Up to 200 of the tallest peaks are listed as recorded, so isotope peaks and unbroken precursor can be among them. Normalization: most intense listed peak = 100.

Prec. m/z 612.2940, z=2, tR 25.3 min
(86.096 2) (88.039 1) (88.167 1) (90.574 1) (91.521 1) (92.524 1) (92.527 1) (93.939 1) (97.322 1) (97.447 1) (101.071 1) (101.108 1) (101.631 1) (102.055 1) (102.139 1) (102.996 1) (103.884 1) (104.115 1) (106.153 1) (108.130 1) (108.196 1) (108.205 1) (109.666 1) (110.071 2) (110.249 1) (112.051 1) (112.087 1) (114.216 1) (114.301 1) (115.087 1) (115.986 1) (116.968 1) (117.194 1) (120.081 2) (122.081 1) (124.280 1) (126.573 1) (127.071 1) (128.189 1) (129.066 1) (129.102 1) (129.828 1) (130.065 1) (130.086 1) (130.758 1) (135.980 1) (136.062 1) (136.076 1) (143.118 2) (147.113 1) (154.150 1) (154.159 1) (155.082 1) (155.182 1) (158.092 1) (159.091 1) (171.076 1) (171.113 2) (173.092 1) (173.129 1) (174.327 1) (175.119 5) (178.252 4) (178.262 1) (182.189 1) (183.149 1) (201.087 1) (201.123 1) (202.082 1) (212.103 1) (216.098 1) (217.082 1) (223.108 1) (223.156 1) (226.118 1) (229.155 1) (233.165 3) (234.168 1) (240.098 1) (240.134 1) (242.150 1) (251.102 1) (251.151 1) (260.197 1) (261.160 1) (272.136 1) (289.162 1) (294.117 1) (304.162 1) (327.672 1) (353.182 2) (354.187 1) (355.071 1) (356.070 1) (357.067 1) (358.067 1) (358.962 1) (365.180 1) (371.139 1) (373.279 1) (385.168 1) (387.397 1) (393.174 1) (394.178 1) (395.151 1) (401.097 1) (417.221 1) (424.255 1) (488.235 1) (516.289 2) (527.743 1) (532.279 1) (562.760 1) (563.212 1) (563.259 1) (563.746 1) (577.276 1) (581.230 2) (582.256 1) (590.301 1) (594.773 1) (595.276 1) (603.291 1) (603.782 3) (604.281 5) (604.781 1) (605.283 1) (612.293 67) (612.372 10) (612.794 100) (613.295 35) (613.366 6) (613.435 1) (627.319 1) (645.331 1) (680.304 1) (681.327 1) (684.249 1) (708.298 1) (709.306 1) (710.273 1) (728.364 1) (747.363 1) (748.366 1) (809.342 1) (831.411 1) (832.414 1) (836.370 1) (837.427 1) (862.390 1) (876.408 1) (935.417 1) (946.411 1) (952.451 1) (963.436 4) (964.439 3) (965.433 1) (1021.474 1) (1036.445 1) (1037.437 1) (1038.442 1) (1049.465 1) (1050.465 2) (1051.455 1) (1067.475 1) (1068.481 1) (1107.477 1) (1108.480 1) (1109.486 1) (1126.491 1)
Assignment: VAAEWEVQNR plus a sodium ion in place of a proton (+21.982 Da), site not determined - strong, 90%
Source protein: Acyl-CoA dehydrogenase family member 10 (ACAD10, Q6JQN1)
Species: Homo sapiens
Ion assignments: 175.119 (y_1), 289.162 (y_2), 417.221 (y_3), 516.289 (y_4), 645.331 (y_5), 831.411 (y_6), 562.760 (y_9++), 171.113 (b_2), 242.150 (b_3), 393.174 (b_4), 708.298 (b_6), 935.417 (b_8), 1049.465 (b_9), 158.092 (y_1-NH3), 272.136 (y_2-NH3), 627.319 (y_5-H2O), 1036.445 (y_8-NH3), 1107.477 (y_9-NH3), 143.118 (a_2), 365.180 (a_4), 680.304 (a_6), 1021.474 (a_9), 603.291 (prec-H2O++), 603.782 (prec-NH3++), 612.293 (prec++), 101.071 (imm(Q)), 102.055 (imm(E)), 112.087 (imm(R-NH3)), 159.091 (imm(W)), 394.178 (b_4 isotope), 563.259 (y_9++ isotope), 612.794 (prec++ isotope), 613.295 (prec++ 2nd isotope), 709.306 (b_6 isotope), 832.414 (y_6 isotope), 1108.480 (y_9-NH3 isotope), 1109.486 (y_9-NH3 2nd isotope)

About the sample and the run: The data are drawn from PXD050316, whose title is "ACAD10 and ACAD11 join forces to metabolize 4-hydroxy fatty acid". Taxon: Homo sapiens. The sample: material: cell lysate affinity pull-down; extract: anti-HA pull-down. Peptides were produced with trypsin as the protease. For these measurements the instrument was Orbitrap Fusion Lumos and fragmentation was done by HCD.